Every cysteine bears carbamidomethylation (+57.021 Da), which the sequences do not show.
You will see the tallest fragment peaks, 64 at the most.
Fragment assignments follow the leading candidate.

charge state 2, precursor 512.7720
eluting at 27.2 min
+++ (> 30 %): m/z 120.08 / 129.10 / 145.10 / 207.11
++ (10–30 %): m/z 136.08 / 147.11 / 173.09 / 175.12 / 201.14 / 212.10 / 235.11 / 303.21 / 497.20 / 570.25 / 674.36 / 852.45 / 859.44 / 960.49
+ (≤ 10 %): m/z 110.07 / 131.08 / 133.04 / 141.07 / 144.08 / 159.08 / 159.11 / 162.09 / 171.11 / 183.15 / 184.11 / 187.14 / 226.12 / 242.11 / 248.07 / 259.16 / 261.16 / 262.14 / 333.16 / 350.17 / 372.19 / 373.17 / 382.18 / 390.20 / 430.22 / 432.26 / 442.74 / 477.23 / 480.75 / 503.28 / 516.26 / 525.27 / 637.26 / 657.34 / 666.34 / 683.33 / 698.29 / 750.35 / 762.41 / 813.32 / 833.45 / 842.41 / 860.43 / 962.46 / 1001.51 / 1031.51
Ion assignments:
147.11,y1 +K
262.14,y2 +D
390.20,y3 +Q
503.28,y4 +I
666.34,y5 +Y
852.45,y7 +SV
173.09,b2 +TA
129.10,y1-H2O
372.19,y3-H2O
373.17,y3-NH3
242.11,b3-H2O
145.10,a2
350.17,internal SVY
136.08,immonium Y
Best hit: TASVYIQDK
Match confidence: very strong
Modified residues: none
Chemical formula: C45H73N11O16
Monoisotopic mass: 1023.5237 Da
Share of listed intensity explained: 27%
Backbone bonds with an ion: 6 of 8
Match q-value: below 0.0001
Observed mass: 1023.529 Da
Residues the ladder does not order: T1-A2, S3-V4

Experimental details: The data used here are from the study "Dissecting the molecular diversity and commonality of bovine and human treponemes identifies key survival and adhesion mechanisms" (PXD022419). The sample: material: cell pellet. Enzyme used for proteolysis: trypsin. The measurements were made on Q Exactive.